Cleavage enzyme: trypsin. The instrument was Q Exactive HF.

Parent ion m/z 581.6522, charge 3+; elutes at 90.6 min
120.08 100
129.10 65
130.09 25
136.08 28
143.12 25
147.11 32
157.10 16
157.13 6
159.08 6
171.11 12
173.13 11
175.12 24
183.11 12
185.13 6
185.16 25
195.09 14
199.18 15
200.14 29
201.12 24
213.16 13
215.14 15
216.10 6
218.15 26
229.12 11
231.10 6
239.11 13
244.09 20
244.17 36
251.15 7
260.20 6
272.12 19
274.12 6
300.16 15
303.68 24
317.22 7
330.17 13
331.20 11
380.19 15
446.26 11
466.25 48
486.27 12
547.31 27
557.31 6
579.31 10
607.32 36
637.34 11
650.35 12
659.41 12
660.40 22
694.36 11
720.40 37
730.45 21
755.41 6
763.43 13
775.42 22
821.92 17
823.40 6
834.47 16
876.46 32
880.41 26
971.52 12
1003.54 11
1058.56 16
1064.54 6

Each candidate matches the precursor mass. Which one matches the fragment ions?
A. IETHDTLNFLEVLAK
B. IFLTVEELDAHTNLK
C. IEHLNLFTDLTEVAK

Option C. Count of matched b and y ions: 2 for A, 2 for B and 11 for C.

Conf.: high
Explained peaks:
y1+	147.11
y2+	218.15
y3+	317.22
y4+	446.26
y5+	547.31
y6+	660.40
y7+	775.42
y8+	876.46
b3+	380.19
b5+	607.32
b6+	720.40
y1-H2O+	129.10
y1-NH3+	130.09
y2-H2O+	200.14
y2-NH3+	201.12
a2+	215.14
EVA internal	300.16
TDL internal	330.17
imm F	120.08